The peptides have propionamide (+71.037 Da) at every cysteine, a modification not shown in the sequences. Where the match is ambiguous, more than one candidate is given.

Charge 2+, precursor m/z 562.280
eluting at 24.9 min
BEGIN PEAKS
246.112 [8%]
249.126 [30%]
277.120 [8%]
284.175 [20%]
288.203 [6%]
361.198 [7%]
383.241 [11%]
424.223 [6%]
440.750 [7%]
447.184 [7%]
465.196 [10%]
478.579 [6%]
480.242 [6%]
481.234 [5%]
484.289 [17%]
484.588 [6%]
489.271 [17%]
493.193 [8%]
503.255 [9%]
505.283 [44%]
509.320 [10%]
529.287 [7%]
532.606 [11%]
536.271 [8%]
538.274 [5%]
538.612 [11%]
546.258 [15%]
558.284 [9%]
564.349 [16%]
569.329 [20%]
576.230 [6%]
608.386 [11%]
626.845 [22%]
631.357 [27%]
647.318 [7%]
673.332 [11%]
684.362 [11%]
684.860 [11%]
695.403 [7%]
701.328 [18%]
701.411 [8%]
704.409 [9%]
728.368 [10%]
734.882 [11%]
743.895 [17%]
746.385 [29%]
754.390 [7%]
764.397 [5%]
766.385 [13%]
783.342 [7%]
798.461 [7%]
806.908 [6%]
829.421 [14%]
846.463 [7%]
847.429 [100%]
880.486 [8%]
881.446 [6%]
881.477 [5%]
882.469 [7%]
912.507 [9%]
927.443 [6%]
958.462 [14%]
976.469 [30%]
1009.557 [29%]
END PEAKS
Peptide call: FETDFTVHK
How sure: 0.99
Other contenders: nothing close
PTMs: none
Chemical formula: C52H74N12O16
Theoretical neutral mass: 1122.5346 Da
Taxon: Homo sapiens
Peptide ends: one end was not made by the enzyme
Fragment ions: y7 at 847.429, y8 at 976.469, a2 at 249.126, y6 at 746.385, y5 at 631.357, y2 at 284.175, y4 at 484.289, y8-H2O at 958.462, y7-H2O at 829.421, y3 at 383.241, y6-H2O at 728.368, a4 at 465.196, b4 at 493.193, b2 at 277.120, y7^2 at 424.223

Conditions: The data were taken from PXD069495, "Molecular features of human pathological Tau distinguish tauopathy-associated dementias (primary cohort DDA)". Species: Homo sapiens. Experimental condition: material: cerebral cortex; clinical group: chronic traumatic encephalopathy; extract: sarkosyl-insoluble fraction. Cleavage enzyme: trypsin. Spectra from timsTOF Pro.